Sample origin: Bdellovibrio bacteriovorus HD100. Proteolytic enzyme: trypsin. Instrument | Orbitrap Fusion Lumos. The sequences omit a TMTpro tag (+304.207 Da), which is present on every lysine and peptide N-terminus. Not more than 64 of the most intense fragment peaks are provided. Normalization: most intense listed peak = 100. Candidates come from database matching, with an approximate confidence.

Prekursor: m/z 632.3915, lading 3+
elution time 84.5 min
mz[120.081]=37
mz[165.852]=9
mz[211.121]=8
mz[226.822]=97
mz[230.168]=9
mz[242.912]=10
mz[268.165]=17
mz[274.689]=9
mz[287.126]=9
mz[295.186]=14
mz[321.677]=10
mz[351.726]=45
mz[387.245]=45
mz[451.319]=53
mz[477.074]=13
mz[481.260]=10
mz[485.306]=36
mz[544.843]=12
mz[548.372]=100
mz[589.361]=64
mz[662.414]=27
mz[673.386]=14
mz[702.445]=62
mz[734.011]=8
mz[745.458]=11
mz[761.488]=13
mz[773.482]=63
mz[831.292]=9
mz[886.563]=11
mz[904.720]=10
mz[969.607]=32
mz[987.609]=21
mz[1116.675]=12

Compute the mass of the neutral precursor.
The neutral mass is 1894.153 Da, from (m/z − 1.00728) × 3.

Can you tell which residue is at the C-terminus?
Lysine, written K.

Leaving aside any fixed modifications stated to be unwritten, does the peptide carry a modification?
Nope.

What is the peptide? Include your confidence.
QGVLALTFVNPK - 99%

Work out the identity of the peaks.
451.319: y1 | 548.372: y2 | 274.689: y2++ | 662.414: y3 | 761.488: y4 | 589.361: b3 | 702.445: b4 | 773.482: b5 | 886.563: b6 | 987.609: b7 | 969.607: b7-H2O | 1116.675: b8-H2O | 120.081: imm. F

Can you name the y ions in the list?
y1, y2, y3 and y4.

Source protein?
Aconitate hydratase A (leuC, Q6MJJ3), residues 676 to 687.

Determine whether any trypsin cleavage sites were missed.
No site was missed.

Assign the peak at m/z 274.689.
The peak at m/z 274.689 comes from y2++, that is, the last 2 residues (PK), charge 2+.